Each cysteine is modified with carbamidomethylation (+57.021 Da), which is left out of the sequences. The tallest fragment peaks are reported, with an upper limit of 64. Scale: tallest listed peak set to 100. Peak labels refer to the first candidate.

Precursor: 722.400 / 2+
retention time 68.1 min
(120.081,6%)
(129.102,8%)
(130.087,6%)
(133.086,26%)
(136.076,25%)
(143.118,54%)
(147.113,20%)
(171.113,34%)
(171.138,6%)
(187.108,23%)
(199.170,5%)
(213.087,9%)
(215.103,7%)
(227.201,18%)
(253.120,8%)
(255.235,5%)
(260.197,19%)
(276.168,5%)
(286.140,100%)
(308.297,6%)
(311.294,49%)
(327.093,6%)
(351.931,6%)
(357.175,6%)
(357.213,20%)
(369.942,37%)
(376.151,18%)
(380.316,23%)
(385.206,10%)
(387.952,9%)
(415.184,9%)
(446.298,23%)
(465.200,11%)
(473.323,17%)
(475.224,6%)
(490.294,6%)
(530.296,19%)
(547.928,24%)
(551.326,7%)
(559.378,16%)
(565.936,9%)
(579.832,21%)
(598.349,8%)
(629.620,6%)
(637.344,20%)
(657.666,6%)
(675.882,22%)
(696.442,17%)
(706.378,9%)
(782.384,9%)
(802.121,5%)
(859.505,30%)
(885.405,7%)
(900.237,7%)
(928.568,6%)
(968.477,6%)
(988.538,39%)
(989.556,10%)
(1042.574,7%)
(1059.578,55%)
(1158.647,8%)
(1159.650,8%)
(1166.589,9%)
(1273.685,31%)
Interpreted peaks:
ion	m/z
y1 +K	147.113
y2 +I	260.197
y4 +SV	446.298
y5 +L	559.378
y6 +H	696.442
y7 +Y	859.505
y8 +E	988.538
y9 +A	1059.578
y9^2+	530.296
y10 +V	1158.647
y10^2+	579.832
y11 +D	1273.685
y11^2+	637.344
b2 +AV	171.113
b3 +D	286.140
b4 +V	385.206
b8	885.405
y1-18	129.102
y1-17	130.087
y9-17	1042.574
b11-18	1166.589
a2	143.118
a4	357.213
int. SV	187.108
int. VD	215.103
int. DVAE	415.184
imm. Y	136.076
y10 iso1	1159.650
Interpretation: AVDVAEYHLSVIK (0.99)
Modified residues: none | Chemical formula: C66H106N16O20 | Protein match: Synaptotagmin-12 (SYT12, Q8IV01) | Protein positions: 2-14 | Order taken from the database: A1-V2, S10-V11

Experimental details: The sample material stems from Homo sapiens. Proteolysis was carried out with trypsin. Fragmentation used: HCD.